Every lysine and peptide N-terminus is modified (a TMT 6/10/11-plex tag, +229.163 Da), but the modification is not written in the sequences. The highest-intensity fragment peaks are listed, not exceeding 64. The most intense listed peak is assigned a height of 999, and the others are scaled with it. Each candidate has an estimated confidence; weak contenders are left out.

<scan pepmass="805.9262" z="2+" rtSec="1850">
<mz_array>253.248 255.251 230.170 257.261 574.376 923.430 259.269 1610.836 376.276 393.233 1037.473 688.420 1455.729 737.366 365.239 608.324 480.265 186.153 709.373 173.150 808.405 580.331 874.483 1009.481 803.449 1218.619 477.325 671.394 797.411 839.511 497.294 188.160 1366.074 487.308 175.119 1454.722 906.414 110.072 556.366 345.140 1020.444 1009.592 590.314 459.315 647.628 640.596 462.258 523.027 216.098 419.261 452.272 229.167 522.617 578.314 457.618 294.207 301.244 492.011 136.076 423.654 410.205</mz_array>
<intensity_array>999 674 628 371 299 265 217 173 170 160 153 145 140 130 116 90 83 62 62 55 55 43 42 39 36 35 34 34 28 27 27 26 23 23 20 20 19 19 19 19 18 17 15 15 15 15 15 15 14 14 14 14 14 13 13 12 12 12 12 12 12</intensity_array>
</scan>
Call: YSQEADNPTK (prob. 99%)
Modified residues: only the fixed ones
Molecular formula: C64[13C]8H113N15[15N]2O24
Calculated monoisotopic mass: 1609.8353 Da
Intensity explained: 50%
From protein: 60S ribosomal protein L17B (KIW84_052879, A0A9D4WR25)
Precursor neutral mass: 1609.838 Da
Ion assignments: cleaved tag (230.170), y3 (574.376), b6 (923.430), prec (1610.836), y1 (376.276), b1 (393.233), b7 (1037.473), y4 (688.420), b4 (737.366), a1 (365.239), b3 (608.324), b2 (480.265), a4 (709.373), b5 (808.405), a3 (580.331), y6 (874.483), a7 (1009.481), y5 (803.449), y9 (1218.619), y2 (477.325), y4-NH3 (671.394), prec-NH3++ (797.411), y3-H2O (556.366), internal SQE (345.140), b7-NH3 (1020.444), b3-H2O (590.314), y2-H2O (459.315), b2-H2O (462.258), a2 (452.272), imm. Y (136.076)

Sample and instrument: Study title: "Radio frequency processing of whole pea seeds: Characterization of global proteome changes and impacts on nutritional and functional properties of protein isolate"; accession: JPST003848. Derived from Lathyrus oleraceus subsp. oleraceus. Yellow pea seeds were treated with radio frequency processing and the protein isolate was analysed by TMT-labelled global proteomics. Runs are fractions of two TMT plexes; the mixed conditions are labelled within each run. Recorded for this sample: material: seed protein isolate. The proteins underwent trypsin digestion. Spectra from Q Exactive.